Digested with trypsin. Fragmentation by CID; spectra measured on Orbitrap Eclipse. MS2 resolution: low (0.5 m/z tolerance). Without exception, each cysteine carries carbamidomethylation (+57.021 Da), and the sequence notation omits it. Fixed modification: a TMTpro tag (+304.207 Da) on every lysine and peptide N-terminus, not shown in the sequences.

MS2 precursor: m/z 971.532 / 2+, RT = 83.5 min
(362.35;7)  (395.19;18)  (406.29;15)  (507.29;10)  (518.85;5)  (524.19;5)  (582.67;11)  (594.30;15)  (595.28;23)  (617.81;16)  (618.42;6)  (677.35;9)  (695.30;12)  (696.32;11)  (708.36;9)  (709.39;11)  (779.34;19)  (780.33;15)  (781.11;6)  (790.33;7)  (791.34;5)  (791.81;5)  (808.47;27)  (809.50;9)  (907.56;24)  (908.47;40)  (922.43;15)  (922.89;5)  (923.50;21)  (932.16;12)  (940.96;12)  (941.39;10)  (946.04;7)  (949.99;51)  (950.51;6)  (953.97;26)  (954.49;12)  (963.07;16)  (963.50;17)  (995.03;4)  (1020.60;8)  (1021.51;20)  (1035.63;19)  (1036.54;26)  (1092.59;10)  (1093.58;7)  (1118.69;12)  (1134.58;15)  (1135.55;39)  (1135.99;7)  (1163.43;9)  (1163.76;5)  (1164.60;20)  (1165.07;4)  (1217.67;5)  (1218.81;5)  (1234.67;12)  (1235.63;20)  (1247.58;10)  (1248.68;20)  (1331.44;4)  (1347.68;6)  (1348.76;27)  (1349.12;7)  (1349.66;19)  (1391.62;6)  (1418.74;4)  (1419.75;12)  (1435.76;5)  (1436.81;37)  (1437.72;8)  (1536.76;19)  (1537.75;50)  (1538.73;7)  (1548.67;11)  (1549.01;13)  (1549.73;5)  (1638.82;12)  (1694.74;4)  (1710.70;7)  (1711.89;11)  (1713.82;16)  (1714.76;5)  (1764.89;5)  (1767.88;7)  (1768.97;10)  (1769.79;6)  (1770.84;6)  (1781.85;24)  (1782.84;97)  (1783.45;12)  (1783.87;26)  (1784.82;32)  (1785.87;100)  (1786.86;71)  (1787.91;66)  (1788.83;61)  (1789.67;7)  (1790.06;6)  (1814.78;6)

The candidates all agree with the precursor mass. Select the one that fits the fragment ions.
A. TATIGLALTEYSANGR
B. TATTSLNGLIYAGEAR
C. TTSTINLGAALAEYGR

Choice C (TTSTINLGAALAEYGR).

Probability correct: 0.99
Marked peaks: {"395.19": "y3+", "524.19": "y4+", "595.28": "y5+", "708.36": "y6+", "779.34": "y7+", "907.56": "y9+", "1020.60": "y10+", "1134.58": "y11+", "1247.58": "y12+", "1348.76": "y13+", "1435.76": "y14+", "1536.76": "y15+", "406.29": "b1+", "507.29": "b2+", "594.30": "b3+", "695.30": "b4+", "808.47": "b5+", "922.43": "b6+", "1035.63": "b7+", "1092.59": "b8+", "1163.76": "b9+", "1234.67": "b10+", "1347.68": "b11+", "1767.88": "b15+", "677.35": "b4-H2O+", "790.33": "b5-H2O+", "1217.67": "b10-NH3+", "809.50": "b5+ 13C", "1093.58": "b8+ 13C"}